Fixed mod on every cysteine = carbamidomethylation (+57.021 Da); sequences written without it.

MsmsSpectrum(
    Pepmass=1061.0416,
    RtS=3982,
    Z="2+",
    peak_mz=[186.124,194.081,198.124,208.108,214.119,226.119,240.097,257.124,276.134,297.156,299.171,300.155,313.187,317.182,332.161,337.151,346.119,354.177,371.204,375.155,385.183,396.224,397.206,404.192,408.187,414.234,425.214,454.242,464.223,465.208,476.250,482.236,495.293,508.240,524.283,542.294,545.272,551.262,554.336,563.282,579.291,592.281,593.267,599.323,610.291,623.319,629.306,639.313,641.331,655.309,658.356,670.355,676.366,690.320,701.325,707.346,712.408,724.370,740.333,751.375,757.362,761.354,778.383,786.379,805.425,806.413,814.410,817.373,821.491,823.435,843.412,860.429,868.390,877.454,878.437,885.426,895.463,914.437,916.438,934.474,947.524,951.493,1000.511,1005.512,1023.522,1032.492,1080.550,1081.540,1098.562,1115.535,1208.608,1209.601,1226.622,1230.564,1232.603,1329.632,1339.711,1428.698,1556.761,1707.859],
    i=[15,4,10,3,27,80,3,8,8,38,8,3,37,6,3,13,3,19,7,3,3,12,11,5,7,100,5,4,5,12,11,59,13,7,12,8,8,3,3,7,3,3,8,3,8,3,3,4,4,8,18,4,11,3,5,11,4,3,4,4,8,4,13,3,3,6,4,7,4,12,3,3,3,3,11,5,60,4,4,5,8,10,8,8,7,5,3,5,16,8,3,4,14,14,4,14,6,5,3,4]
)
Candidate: NVVYSLFQFQPQQQPQAV
Probability correct: 99%
Modified residues: none; Chemical formula: C98H145N25O28; Mass error: -0.2 ppm; Bonds covered: 13 of 17; Protein match: Protein translocase subunit SecA (secA, Q55709); Location: 915-932; Taxon: Synechocystis sp.; Order not fixed by the main ion series: N1-V2, P11-Q12, Q16-V18
Marked peaks: [(186.124, "a(2)"), (198.124, "internal QP-CO"), (214.119, "b(2)"), (226.119, "internal QP"), (257.124, "internal QQ"), (276.134, "internal FQ"), (297.156, "internal PQA"), (299.171, "y(3)-H2O"), (300.155, "y(3)-NH3"), (313.187, "b(3)"), (317.182, "y(3)"), (354.177, "internal QPQ"), (385.183, "internal QQQ"), (396.224, "y(4)-H2O"), (397.206, "y(4)-NH3"), (404.192, "internal QFQ"), (414.234, "y(4)"), (425.214, "internal QPQA"), (476.250, "b(4)"), (482.236, "internal QPQQ"), (542.294, "y(5)"), (545.272, "b(5)-H2O"), (551.262, "internal FQFQ"), (563.282, "b(5)"), (579.291, "internal PQQQP"), (658.356, "b(6)-H2O"), (670.355, "y(6)"), (676.366, "b(6)"), (707.346, "internal PQQQPQ"), (805.425, "b(7)-H2O"), (806.413, "b(7)-NH3"), (823.435, "b(7)"), (878.437, "y(8)-NH3"), (895.463, "y(8)"), (934.474, "b(8)-NH3"), (951.493, "b(8)"), (1023.522, "y(9)"), (1080.550, "b(9)-H2O"), (1081.540, "b(9)-NH3"), (1098.562, "b(9)"), (1208.608, "b(10)-H2O"), (1209.601, "b(10)-NH3"), (1226.622, "b(10)"), (1428.698, "y(12)-NH3"), (1707.859, "b(14)")]

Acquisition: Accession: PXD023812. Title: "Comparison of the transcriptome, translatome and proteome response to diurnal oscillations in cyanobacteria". Organism: Synechocystis sp. PCC 6803 substr. GT-I. Sample conditions: strain: PCC 6803 substrain GT-I; material: cells; medium: BG-11; setting: turbidostat photobioreactor, artificial day-night light regime, 7% CO2. Protein cleavage by trypsin. How were the spectra acquired? On Q Exactive HF, using HCD.